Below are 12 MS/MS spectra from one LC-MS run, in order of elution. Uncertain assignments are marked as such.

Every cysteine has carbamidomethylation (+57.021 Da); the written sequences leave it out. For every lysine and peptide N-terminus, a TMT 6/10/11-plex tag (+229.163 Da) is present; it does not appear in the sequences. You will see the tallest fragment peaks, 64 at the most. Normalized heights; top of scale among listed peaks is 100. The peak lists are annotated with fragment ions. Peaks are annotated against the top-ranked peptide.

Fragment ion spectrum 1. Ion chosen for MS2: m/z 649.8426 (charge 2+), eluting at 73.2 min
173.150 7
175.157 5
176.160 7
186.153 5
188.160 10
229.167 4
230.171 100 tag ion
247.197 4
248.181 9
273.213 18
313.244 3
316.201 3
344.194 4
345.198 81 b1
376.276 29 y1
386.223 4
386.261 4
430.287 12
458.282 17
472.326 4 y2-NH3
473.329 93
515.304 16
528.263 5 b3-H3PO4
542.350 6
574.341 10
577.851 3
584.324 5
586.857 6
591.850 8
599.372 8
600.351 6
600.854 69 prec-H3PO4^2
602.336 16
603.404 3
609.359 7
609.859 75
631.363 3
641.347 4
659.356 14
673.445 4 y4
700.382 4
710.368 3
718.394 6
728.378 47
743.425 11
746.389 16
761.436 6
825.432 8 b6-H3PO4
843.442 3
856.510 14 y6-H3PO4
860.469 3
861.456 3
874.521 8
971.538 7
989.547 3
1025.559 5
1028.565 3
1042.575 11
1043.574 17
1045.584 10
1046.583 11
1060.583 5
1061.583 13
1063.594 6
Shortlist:
- DNS[Phospho]PSLK (high)

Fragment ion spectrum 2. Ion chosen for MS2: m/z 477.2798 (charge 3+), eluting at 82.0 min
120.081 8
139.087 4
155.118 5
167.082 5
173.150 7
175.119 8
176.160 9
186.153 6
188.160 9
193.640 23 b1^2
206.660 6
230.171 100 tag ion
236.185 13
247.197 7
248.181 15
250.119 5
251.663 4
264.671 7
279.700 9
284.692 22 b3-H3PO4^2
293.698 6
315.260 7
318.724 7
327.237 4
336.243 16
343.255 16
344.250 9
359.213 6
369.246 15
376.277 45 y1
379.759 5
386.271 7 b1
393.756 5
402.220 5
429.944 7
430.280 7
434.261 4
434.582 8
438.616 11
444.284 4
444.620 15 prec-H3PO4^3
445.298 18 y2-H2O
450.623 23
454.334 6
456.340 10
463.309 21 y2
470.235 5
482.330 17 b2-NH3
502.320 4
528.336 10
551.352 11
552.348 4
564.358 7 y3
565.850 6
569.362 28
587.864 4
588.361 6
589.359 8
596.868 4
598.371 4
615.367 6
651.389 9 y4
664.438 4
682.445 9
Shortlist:
- RLS[Phospho]LSTSK (moderate)
- RLSLS[Phospho]TSK (very low)
Positional isomers that this scan does not fully resolve.

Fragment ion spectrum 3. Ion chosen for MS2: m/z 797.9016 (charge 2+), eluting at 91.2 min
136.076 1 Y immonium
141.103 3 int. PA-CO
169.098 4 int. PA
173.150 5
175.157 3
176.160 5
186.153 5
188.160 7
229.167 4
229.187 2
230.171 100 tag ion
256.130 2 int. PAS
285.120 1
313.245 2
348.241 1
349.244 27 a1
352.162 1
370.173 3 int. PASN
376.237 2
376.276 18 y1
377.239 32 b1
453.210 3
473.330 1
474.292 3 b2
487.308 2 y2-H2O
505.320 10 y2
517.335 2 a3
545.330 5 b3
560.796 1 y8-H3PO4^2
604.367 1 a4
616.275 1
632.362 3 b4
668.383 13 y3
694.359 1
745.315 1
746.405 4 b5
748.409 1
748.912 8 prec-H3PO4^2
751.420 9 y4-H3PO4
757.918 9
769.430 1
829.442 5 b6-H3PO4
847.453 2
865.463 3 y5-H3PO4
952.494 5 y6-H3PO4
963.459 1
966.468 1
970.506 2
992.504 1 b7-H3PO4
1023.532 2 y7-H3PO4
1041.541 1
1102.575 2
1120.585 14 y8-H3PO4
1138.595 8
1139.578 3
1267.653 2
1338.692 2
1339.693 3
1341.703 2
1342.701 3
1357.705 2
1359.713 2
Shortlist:
- FPASNT[Phospho]YEK (very high)

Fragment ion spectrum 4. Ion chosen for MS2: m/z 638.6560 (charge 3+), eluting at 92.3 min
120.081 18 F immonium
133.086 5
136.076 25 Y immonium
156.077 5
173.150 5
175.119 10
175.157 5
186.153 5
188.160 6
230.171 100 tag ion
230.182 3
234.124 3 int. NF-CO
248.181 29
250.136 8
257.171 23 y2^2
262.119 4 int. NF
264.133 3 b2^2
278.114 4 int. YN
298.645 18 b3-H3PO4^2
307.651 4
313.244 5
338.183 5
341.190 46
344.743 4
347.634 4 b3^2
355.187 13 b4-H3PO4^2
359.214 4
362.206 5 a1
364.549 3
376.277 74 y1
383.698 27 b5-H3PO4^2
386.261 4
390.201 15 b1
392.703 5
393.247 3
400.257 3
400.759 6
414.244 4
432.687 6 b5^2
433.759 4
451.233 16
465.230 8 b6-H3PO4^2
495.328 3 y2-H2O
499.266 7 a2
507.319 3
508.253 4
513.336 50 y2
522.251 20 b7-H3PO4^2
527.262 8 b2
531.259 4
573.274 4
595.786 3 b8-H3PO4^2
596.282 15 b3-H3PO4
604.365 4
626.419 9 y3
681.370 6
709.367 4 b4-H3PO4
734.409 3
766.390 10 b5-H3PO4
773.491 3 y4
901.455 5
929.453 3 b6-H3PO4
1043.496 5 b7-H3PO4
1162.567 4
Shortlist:
- CHS[Phospho]LGYNFIHK (very high)

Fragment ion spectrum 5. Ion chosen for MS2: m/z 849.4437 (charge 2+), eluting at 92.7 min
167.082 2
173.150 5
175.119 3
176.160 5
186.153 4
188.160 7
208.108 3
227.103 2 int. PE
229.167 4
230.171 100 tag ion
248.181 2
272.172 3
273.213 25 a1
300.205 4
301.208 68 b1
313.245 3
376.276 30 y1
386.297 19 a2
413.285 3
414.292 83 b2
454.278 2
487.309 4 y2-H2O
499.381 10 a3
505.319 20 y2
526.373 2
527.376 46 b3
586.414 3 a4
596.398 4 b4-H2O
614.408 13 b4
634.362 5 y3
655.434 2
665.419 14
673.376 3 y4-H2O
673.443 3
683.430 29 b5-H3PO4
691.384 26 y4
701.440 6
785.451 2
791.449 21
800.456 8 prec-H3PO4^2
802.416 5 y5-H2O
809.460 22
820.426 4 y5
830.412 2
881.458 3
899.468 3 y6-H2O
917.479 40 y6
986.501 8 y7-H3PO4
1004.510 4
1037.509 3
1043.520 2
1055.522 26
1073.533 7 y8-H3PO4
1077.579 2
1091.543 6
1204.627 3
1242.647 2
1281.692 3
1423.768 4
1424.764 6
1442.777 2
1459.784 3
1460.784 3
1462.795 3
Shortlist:
- ALLSS[Phospho]PEGEEK (high)

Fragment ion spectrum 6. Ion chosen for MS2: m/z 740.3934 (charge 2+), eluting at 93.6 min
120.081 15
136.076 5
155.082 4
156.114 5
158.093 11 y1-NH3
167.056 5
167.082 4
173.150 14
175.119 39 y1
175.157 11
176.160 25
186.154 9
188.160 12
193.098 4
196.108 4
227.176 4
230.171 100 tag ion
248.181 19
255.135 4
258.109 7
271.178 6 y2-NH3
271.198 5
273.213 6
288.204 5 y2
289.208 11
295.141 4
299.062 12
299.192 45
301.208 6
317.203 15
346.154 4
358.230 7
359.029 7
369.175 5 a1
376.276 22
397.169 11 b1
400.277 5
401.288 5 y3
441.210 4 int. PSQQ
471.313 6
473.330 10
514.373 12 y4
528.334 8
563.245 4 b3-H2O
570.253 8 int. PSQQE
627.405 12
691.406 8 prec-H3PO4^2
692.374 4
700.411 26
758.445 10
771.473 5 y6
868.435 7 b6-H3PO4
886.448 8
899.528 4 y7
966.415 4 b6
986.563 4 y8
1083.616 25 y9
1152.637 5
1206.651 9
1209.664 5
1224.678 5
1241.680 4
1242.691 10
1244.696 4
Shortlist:
- S[Phospho]PSQQEILLR (very high)

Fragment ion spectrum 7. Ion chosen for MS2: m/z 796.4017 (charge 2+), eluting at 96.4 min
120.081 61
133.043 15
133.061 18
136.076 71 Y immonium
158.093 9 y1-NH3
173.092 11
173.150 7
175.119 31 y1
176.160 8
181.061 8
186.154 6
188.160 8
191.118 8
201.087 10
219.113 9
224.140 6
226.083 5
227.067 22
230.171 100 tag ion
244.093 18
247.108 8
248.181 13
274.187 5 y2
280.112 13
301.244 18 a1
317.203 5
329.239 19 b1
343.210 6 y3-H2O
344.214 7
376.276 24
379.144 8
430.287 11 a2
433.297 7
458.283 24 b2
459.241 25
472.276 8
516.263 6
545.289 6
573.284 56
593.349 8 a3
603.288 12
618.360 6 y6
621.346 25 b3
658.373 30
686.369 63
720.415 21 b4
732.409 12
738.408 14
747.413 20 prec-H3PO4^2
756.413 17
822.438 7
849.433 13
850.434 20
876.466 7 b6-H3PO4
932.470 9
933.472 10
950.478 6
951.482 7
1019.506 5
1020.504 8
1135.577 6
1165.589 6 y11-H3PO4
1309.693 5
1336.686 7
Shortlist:
- VEYVSS[Phospho]LGSSVR (low)
- VEYVS[Phospho]SLGSSVR (very low)
- VEYVSSLGSS[Phospho]VR (very low)
Positional isomers that this scan does not fully resolve.

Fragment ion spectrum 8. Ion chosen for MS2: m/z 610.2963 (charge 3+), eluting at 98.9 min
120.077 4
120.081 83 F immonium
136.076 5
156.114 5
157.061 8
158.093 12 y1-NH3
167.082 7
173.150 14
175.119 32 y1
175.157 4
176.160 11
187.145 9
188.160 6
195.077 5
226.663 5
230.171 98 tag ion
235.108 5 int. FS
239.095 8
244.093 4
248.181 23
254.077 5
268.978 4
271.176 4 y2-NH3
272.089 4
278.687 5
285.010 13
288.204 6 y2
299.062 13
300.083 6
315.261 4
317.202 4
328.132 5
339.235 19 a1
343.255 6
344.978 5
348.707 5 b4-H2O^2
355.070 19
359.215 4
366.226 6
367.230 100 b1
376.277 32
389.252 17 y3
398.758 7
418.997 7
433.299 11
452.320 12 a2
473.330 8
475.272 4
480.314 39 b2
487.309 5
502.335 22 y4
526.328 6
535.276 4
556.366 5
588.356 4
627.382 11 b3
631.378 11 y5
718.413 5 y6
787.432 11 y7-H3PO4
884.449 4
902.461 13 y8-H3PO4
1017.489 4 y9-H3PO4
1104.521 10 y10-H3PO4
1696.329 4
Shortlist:
- HIFSDDS[Phospho]SELTIR (high)
- HIFS[Phospho]DDSSELTIR (very low)
Positional isomers that this scan does not fully resolve.

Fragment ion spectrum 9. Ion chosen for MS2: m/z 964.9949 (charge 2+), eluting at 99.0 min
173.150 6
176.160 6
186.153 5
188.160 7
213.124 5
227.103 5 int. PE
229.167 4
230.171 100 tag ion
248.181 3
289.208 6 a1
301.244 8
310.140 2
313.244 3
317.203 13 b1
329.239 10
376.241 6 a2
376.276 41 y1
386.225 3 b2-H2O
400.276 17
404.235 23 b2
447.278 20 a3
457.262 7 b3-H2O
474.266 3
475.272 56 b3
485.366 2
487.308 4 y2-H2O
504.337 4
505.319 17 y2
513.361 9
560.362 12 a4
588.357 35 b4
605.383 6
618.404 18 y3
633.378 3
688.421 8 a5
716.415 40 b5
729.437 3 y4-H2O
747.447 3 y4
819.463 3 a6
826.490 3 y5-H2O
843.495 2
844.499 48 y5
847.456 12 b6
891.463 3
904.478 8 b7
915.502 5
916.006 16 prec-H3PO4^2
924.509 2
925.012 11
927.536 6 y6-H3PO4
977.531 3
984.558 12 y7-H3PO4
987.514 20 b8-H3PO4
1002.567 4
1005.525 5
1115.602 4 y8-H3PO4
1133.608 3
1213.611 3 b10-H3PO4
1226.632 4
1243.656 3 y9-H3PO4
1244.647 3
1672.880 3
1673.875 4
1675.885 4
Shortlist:
- SSAIQMGT[Phospho]PELEK (very high)

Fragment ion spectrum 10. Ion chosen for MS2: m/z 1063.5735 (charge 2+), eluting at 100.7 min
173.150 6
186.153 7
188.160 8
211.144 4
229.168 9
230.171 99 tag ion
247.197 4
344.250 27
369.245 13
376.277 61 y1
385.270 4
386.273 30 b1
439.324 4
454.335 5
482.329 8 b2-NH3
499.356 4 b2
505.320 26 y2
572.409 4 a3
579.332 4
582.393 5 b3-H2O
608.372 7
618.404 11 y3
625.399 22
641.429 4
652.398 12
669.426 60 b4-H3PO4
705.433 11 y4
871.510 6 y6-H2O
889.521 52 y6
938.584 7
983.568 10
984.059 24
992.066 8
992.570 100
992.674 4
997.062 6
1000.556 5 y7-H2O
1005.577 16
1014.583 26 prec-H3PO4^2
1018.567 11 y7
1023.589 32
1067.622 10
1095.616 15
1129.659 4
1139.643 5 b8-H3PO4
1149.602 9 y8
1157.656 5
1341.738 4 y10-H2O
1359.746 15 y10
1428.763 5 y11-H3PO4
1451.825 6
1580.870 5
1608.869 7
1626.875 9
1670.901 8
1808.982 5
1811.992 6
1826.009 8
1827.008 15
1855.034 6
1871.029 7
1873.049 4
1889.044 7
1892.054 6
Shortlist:
- RITS[Phospho]PLMEPSSIEK (very high)

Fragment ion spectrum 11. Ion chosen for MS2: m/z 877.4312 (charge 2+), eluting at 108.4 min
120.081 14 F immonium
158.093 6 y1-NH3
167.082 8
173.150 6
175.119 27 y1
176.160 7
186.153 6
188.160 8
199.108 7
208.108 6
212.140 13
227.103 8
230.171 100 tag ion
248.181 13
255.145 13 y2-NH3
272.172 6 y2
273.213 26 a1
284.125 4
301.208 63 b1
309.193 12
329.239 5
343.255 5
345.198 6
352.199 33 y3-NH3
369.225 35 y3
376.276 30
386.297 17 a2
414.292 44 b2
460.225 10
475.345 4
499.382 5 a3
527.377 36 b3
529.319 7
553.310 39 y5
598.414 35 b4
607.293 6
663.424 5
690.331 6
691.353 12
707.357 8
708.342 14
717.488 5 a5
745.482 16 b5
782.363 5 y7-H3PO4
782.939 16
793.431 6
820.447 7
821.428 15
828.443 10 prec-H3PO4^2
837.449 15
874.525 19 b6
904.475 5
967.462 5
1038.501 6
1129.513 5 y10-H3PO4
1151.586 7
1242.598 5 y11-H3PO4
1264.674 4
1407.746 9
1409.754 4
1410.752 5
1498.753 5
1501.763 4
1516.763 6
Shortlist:
- AILAFECS[Phospho]PSPPR (very high)

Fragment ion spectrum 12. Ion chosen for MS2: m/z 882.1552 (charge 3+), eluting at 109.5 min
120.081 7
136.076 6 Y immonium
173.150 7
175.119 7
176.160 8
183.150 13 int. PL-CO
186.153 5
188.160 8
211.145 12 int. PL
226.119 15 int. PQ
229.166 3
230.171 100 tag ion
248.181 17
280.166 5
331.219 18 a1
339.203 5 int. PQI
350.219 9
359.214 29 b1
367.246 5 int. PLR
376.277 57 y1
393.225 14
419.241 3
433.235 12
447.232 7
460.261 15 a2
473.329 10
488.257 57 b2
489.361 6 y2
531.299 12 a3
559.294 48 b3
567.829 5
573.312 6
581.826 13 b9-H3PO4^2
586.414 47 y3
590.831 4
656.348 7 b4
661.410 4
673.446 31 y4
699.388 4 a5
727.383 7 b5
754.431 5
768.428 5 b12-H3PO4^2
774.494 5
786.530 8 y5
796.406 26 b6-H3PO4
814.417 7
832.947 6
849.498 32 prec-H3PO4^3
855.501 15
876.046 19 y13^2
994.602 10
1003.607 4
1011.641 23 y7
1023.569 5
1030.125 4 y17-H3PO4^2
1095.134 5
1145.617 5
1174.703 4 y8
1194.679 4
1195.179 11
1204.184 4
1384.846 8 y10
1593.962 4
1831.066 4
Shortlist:
- EEAPAS[Phospho]PLRPLYPQISPLK (very high)

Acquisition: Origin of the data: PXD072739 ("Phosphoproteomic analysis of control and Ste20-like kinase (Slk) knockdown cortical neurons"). The material is from Mus musculus. Conditions of this sample: material: cultured cortical neurons; time: 14-15 days in vitro; medium: Basal Medium Eagle with B-27, FBS, glucose, L-glutamine; extract: phosphopeptide enrichment; mixed conditions: control vector (channels 126-128C) and Slk knockdown shRNA (channels 129N-131). Protein cleavage by trypsin. Data were collected with HCD fragmentation on Q Exactive.